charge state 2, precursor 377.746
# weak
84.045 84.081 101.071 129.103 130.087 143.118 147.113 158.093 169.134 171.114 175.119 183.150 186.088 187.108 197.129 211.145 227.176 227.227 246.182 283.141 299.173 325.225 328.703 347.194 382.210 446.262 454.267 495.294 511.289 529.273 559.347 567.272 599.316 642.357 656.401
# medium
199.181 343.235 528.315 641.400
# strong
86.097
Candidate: LLGQPVK
Match confidence: almost certain
Alternatives: nothing close
Mods: none | Explained intensity: 89% | Bonds covered: 5 of 6 | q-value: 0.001 | From protein: Nucleolin (ncl, F1R6L6) | Taxon: Danio rerio | Residues whose order the peaks leave open: G3-Q4
Assignments: 147.113 [y1] | 246.182 [y2] | 343.235 [y3] | 528.315 [y5] | 641.400 [y6] | 227.176 [b2] | 129.103 [y1-H2O] | 130.087 [y1-NH3] | 325.225 [y3-H2O] | 454.267 [y4-NH3] | 511.289 [y5-NH3] | 199.181 [a2] | 143.118 [internal LG-CO] | 158.093 [internal GQ-CO] | 169.134 [internal PV-CO] | 171.114 [internal LG] | 186.088 [internal GQ] | 197.129 [internal PV] | 283.141 [internal GQP] | 299.173 [internal LGQ] | 382.210 [internal GQPV] | 84.045 [imm Q-NH3] | 84.081 [imm K-NH3] | 86.097 [imm L/I] | 101.071 [imm Q]

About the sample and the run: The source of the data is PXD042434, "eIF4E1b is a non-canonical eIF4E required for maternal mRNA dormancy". Organism of origin: Danio rerio. Proteolysis was carried out with trypsin. Ions fragmented via HCD.